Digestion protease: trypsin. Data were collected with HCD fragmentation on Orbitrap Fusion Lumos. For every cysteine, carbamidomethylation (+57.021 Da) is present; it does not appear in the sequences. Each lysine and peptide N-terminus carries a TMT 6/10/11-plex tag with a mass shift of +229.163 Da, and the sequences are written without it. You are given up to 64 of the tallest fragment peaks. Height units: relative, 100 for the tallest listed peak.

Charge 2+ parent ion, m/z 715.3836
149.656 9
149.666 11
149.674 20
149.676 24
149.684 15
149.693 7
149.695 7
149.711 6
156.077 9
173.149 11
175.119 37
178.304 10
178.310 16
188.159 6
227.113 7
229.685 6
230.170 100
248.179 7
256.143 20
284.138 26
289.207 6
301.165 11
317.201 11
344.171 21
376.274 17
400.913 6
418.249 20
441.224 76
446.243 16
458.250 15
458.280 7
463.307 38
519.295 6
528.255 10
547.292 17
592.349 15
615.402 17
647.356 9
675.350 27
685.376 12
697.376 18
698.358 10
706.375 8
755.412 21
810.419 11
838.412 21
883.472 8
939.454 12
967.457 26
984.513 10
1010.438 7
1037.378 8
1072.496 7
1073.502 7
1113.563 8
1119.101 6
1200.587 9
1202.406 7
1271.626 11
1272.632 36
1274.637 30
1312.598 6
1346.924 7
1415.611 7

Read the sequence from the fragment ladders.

The precursor's neutral mass is 1428.753 Da, given m/z 715.3836 and charge 2+.

y ions: C-terminus first, starting mass water plus a proton (19.018):
y1 376.274: +357.256 = K(+229.16)
y2 463.307: +87.033 = S
y3 592.349: +129.042 = E
y4 755.412: +163.063 = Y
y5 883.472: +128.060 = Q
y6 984.513: +101.041 = T
y7 1113.563: +129.050 = E
Difference between MH+ and the last y ion: 316.20 = S with the terminal +229.16

Take a proton (1.007) as the start and read the b series from the N-terminus:
b1 317.201: +316.194 = S with the terminal +229.16
b2 446.243: +129.042 = E
b3 547.292: +101.049 = T
b4 675.350: +128.058 = Q
b5 838.412: +163.062 = Y
b6 967.457: +129.045 = E
The last b ion falls 444.29 short of MH+ minus water, which corresponds to perhaps K(+229.16) + S (order unknown)

The peptide matched here is SETQYESK; its mass is calculated as 1428.750 Da.

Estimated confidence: near certain, 99%
Assignments:
y1: 376.274
y2: 463.307
y3: 592.349
y4: 755.412
y5: 883.472
y6: 984.513
y7: 1113.563
b1: 317.201
b2: 446.243
b3: 547.292
b4: 675.350
b5: 838.412
b6: 967.457
a1: 289.207
a2: 418.249
a3: 519.295
a4: 647.356
a5: 810.419
a6: 939.454
prec-H2O^2: 706.375
intact tag: 230.170